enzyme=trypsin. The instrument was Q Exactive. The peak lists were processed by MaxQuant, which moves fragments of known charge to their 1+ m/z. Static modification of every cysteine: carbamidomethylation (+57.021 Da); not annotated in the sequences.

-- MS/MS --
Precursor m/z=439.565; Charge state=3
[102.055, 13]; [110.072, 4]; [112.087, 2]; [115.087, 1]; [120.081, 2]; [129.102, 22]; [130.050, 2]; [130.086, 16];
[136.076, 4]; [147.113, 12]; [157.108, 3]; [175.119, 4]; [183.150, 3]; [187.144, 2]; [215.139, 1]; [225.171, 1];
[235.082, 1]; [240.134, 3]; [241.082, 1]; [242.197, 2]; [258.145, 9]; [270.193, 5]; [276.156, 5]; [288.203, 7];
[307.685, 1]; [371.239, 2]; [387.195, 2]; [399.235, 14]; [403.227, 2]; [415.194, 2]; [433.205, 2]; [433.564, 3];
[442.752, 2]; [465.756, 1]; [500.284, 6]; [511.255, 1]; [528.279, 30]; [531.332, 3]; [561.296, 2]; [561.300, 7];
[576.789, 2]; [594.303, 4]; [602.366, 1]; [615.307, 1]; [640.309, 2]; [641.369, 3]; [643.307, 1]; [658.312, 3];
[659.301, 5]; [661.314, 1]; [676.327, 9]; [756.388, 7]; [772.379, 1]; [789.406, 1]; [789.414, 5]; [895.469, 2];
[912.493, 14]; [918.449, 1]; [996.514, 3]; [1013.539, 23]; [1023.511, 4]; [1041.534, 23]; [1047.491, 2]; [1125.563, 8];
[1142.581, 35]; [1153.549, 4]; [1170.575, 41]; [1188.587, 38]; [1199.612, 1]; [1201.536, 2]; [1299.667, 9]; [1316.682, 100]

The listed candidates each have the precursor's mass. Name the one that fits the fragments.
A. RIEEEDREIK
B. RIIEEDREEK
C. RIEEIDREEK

C, i.e. RIEEIDREEK. How many b and y ions match? 8 for A, 11 for B and 14 for C.

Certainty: 99%
Annotated peaks: 1316.682 p; 1170.575 b9; 1142.581 y9-H2O; 528.279 b4; 1013.539 a8; 1041.534 b8; 129.102 y1-H2O; 130.086 y1-NH3; 399.235 b3; 912.493 b7; 102.055 immonium E; 147.113 y1; 676.327 y5; 258.145 y2-H2O; 756.388 b6; 561.300 y4; 500.284 a4; 270.193 b2; 789.414 y6; 659.301 y5-NH3; 276.156 y2; 1153.549 b9-NH3; 433.564 p-H2O+++; 658.312 y5-H2O; 576.789 b9-H2O++; 895.469 b7-NH3; 112.087 immonium R-NH3; 1047.491 y8; 415.194 int. REE; 242.197 a2; 371.239 a3; 772.379 y6-NH3; 918.449 y7; 511.255 b4-NH3